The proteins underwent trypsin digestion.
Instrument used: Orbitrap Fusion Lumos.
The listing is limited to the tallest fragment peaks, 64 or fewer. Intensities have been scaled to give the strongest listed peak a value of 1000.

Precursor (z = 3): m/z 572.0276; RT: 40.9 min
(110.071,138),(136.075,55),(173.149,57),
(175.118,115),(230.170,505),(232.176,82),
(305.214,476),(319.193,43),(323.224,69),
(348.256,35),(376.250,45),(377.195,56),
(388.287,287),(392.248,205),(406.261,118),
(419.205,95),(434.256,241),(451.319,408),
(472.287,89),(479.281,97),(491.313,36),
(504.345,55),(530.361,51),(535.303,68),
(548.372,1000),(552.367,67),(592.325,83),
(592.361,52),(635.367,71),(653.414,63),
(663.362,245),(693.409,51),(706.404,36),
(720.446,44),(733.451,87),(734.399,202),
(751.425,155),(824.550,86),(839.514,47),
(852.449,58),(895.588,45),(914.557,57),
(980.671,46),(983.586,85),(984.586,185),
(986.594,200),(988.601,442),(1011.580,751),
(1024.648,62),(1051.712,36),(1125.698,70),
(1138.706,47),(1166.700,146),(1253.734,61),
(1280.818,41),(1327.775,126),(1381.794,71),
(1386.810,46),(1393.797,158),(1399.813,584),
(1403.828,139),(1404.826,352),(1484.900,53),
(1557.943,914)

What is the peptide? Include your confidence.
[TMTpro]-ETGAAK[TMTpro]PK[TMTpro]
Match probability: 99%

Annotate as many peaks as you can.
whole tag = 305.214; a1 = 406.261; b1 = 434.256; y1 = 451.319; y2-H2O = 530.361; b2 = 535.303; y2 = 548.372; b3 = 592.325; a4 = 635.367; b4 = 663.362; a5 = 706.404; b5 = 734.399; y3 = 980.671; y4 = 1051.712; a6 = 1138.706; b6 = 1166.700; y7 = 1280.818

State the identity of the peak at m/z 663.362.
m/z 663.362 corresponds to b4, i.e. the first 4 residues (ETGA), charge 1+.

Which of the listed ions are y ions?
y1, y2, y3, y4 and y7.

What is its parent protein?
CLK4-associating serine/arginine rich protein (Clasrp, Q8CFC7), residues 558 to 565.

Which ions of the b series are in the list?
b1, b2, b3, b4, b5 and b6.